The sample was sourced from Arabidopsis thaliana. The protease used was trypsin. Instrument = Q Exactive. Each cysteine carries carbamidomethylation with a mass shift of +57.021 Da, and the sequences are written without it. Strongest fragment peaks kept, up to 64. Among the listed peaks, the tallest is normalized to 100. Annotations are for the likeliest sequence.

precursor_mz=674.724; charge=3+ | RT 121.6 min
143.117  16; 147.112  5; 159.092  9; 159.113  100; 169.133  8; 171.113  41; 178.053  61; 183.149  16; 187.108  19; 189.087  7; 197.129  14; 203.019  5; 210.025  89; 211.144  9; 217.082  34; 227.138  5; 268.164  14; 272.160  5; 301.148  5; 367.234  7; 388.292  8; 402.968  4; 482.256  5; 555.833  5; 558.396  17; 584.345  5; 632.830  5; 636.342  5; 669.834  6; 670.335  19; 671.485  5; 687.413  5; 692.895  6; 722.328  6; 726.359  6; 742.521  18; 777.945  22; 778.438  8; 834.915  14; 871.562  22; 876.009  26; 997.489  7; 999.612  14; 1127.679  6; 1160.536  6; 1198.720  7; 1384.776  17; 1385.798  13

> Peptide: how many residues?
20 residues.

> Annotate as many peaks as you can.
m/z 147.112: y1
m/z 388.292: y3
m/z 558.396: y5
m/z 671.485: y6
m/z 742.521: y7
m/z 871.562: y8
m/z 999.612: y9
m/z 1127.679: y10
m/z 1198.720: y11
m/z 1384.776: y13
m/z 692.895: y13++
m/z 777.945: y15++
m/z 876.009: y17++
m/z 584.345: y17+++
m/z 171.113: b2
m/z 272.160: b3
m/z 555.833: y10-NH3++
m/z 143.117: a2
m/z 268.164: internal-PVA
m/z 367.234: internal-PVAV

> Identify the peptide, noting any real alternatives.
VATPVAVDAAQQEAIAVLKK, 99%